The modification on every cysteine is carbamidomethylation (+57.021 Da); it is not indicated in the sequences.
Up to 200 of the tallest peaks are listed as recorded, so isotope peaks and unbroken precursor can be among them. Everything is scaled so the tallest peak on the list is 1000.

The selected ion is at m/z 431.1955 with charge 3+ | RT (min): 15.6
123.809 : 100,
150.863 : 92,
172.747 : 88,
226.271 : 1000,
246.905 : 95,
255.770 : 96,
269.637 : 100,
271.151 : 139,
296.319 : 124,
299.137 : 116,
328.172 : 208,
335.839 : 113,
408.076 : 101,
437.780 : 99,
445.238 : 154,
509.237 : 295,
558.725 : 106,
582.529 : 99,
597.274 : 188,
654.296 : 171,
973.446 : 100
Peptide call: NRGPGDGESM(+15.99)QK (prob. 90%)
Modified residues: oxidation on M10
Elemental formula: C49H82N18O21S
Monoisotopic mass: 1290.5623 Da
Precursor error: +1.9 ppm
Share of listed intensity explained: 35%
Source protein: Eukaryotic translation initiation factor 3 subunit G (CHLRE_06g269450v5, A0A2K3DN75)
Position in protein: 185-196
Protein's organism: Chlamydomonas reinhardtii
Precursor neutral mass: 1290.565 Da
Peaks accounted for: 271.151 [b2], 299.137 [b6^2], 328.172 [b3], 445.238 [y4-CH4SO], 509.237 [y4], 597.274 [b6], 654.296 [b7]

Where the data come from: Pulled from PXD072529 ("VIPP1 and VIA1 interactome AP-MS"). Species listed for the study: Synechocystis sp. PCC 6803 and Chlamydomonas reinhardtii. Proteins were proteolysed with trypsin. Fragmentation mode: HCD.